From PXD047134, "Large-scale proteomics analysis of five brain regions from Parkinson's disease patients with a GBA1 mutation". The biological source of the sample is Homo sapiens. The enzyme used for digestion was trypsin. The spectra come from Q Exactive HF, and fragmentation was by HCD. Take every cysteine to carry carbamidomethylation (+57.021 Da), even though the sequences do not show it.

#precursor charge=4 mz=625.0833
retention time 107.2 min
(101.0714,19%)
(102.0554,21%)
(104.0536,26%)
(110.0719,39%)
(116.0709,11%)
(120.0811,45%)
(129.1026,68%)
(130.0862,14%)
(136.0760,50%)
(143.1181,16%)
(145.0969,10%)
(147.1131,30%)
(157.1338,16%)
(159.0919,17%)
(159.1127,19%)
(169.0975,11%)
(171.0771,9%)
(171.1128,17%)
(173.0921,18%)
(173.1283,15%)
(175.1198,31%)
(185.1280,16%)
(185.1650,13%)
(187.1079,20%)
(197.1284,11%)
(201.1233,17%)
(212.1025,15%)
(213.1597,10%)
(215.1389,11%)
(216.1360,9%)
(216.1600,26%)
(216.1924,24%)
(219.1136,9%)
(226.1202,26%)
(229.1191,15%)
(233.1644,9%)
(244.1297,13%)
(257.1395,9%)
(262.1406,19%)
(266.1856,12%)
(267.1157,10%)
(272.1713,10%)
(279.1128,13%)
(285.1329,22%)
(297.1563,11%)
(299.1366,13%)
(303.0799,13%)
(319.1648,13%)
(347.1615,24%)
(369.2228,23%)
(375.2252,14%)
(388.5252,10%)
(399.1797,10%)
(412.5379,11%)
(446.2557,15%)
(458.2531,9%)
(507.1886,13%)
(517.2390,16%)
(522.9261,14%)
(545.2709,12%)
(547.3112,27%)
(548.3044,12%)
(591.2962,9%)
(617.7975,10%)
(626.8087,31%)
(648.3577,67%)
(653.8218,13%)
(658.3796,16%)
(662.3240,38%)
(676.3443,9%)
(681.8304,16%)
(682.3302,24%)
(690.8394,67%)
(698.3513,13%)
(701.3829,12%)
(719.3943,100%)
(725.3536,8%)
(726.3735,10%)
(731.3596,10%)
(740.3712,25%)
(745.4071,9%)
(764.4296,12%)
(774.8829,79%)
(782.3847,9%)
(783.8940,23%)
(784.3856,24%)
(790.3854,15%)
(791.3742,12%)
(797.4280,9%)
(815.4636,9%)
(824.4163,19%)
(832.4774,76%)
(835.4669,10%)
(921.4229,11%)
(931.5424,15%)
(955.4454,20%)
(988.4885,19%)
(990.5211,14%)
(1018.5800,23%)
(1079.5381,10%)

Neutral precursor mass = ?
(m/z − 1.00728) × 4 = 2496.304 Da.

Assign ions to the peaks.
147.11: y(1), 262.14: y(2), 375.23: y(3), 446.26: y(4), 547.31: y(5), 648.36: y(6), 719.39: y(7), 832.48: y(8), 931.54: y(9), 1018.58: y(10), 285.13: b(2), 399.18: b(3), 782.38: b(7), 591.30: b(11)++, 626.81: b(12)++, 662.32: b(13)++, 690.84: b(14)++, 740.37: b(15)++, 783.89: b(16)++, 522.93: b(16)+++, 129.10: y(1)-H2O, 130.09: y(1)-NH3, 244.13: y(2)-H2O, 701.38: y(7)-H2O, 815.46: y(8)-NH3, 617.80: b(12)-H2O++, 653.82: b(13)-NH3++, 681.83: b(14)-H2O++, 682.33: b(14)-NH3++, 731.36: b(15)-H2O++, 774.88: b(16)-H2O++, 824.42: b(17)-H2O++, 257.14: a(2), 145.10: internal-TA-CO, 157.13: internal-IA-CO, 159.11: internal-VS-CO, 169.10: internal-VS-H2O, 173.09: internal-TA, 185.13: internal-IA, 185.17: internal-VI-CO, 187.11: internal-VS, 201.12: internal-LD-CO, 212.10: internal-PN, 213.16: internal-VI, 229.12: internal-LD, 299.14: internal-PNS, 110.07: imm H, 120.08: imm F

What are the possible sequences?
HFNTGPKPNSTAAGVSVIATTALDK
Est. probability: 99%

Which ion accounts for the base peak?
For m/z 719.3943, the assignment is y(7): the last 7 residues (ATTALDK), charge 1+.

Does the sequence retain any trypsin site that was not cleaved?
No, none.

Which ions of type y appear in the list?
y1, y2, y3, y4, y5, y6, y7, y8, y9 and y10.

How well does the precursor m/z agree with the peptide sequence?
The calculated value is m/z 625.0816, and the resulting error is +2.7 ppm.